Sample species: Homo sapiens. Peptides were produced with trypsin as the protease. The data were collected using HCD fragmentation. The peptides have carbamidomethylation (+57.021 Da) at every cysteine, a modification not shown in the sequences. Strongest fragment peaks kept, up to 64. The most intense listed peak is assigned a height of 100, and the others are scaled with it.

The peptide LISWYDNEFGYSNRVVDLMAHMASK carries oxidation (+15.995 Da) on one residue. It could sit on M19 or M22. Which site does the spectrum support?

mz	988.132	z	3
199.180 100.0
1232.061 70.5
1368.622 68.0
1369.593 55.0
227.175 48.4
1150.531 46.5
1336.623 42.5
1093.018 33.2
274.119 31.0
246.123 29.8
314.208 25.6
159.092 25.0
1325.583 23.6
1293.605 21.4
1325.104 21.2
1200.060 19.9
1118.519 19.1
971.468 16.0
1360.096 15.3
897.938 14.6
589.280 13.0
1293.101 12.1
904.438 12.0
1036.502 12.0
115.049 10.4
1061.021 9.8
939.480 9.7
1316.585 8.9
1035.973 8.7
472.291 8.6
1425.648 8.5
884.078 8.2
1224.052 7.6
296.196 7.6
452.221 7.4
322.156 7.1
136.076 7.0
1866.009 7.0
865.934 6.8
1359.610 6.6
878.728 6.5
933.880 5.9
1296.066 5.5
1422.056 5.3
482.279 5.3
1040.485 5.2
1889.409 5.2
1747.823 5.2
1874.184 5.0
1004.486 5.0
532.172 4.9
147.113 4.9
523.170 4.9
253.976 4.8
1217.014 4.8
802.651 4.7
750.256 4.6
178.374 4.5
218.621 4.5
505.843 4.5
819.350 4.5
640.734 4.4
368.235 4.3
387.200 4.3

Localized to M22: LISWYDNEFGYSNRVVDLMAHM[Oxidation]ASK. What is seen for y4 at 452.221 and y5 at 589.280 fits M22 and does not fit M19.

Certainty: firm
Fragment matches: 147.113: y1 | 452.221: y4 | 589.280: y5 | 904.438: y8 | 1118.519: y10 | 897.938: y16(2+) | 971.468: y17(2+) | 1035.973: y18(2+) | 1093.018: y19(2+) | 1150.531: y20(2+) | 1232.061: y21(2+) | 1325.104: y22(2+) | 1368.622: y23(2+) | 227.175: b2 | 314.208: b3 | 865.934: y16-CH4SO(2+) | 1061.021: y19-CH4SO(2+) | 1200.060: y21-CH4SO(2+) | 1293.101: y22-CH4SO(2+) | 1316.585: y22-NH3(2+) | 1336.623: y23-CH4SO(2+) | 1359.610: y23-H2O(2+) | 1360.096: y23-NH3(2+) | 296.196: b3-H2O | 482.279: b4-H2O | 199.180: a2 | 246.123: SW-CO internal | 274.119: SW internal | 136.076: imm. Y | 159.092: imm. W | 1293.605: y22-CH4SO(2+) iso1